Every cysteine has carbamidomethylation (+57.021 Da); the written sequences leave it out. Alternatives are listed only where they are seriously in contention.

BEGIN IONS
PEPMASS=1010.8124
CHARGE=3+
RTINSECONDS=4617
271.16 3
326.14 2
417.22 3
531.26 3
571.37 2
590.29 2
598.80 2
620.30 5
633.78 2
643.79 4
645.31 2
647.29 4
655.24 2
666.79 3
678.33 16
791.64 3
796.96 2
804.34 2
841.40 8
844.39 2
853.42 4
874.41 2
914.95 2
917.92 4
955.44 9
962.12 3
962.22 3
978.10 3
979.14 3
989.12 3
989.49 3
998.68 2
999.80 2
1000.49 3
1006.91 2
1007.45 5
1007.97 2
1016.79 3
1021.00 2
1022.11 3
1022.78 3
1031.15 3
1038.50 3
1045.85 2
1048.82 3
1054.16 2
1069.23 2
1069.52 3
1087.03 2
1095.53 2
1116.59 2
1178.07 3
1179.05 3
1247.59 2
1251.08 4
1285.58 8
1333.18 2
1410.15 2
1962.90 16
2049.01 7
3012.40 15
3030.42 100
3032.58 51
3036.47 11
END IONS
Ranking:
1) IKDIGAQCETAEEFIEQINYFNQNR [strong, 90%]
Modified residues: only the fixed ones | Elemental formula: C131H200N36O45S | Precursor error: -1.2 ppm | Bond coverage: 8 of 24 | Species: Flavobacterium johnsoniae
Assignments: 417.22: y_3, 531.26: y_4, 590.29: y_9-NH3++, 598.80: y_9++, 678.33: y_5, 841.40: y_6, 844.39: b_15-H2O++, 853.42: b_15++, 917.92: b_16++, 955.44: y_7, 1038.50: b_18++, 1087.03: b_19-NH3++, 1095.53: b_19++, 1962.90: b_17, 3030.42: p

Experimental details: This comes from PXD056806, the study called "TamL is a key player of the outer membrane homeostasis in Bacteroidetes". Taxonomy: Flavobacterium johnsoniae. The study asks what the TamA-like lipoprotein TamL does in the Bacteroidota Flavobacterium johnsoniae, using an IPTG-controlled TamL depletion strain. Cells were grown with IPTG (TamL expressed) or without it (TamL depleted), and outer membrane fractions and outer membrane vesicles were compared by label-free proteomics, with lipidomics and pull-downs as further analyses. Sample details: medium: CYE medium. Protease used: trypsin. Note that the instrument was timsTOF Pro.